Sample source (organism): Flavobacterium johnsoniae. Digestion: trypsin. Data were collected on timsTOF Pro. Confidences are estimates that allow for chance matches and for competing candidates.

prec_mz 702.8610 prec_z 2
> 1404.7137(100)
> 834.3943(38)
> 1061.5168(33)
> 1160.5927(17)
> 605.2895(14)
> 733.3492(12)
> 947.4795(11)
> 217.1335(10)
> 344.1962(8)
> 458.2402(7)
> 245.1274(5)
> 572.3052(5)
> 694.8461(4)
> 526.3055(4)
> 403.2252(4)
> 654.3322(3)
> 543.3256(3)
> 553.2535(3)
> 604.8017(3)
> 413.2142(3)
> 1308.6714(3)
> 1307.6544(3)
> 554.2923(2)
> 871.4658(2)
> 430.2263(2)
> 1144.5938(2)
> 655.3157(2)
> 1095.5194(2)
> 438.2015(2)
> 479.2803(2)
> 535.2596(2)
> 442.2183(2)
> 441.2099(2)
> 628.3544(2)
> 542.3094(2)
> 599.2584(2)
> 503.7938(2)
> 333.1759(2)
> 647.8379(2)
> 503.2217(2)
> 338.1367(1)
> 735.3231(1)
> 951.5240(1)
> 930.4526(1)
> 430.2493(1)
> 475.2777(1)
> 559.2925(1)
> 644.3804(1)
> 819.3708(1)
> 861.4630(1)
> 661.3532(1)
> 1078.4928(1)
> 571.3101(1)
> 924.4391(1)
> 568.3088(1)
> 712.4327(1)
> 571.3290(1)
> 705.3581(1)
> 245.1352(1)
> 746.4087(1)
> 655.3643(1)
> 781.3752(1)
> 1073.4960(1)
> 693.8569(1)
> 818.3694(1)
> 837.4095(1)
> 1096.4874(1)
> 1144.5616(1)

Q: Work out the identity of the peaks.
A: 605.2895 y5, 733.3492 y6, 834.3943 y7, 947.4795 y8, 1061.5168 y9, 1160.5927 y10, 1307.6544 y11, 654.3322 y11²⁺, 245.1274 b2, 344.1962 b3, 458.2402 b4, 571.3290 b5, 871.4658 b8, 930.4526 y8-NH3, 441.2099 b4-NH3, 554.2923 b5-NH3, 217.1335 a2, 543.3256 a5, 693.8569 p-H2O²⁺, 1404.7137 p

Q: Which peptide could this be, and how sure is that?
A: PFVNITQAETER (99%)

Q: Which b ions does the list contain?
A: b2, b3, b4, b5 and b8.

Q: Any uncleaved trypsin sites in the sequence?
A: Count: 0.

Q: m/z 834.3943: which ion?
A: That's y7 at m/z 834.3943, in other words the last 7 residues (TQAETER), charge 1+.

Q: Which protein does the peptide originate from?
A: Penicillin-binding protein 1A (mrcA, Q8KRN9), residues 351 to 362; it is shared, with other genes numbering 1.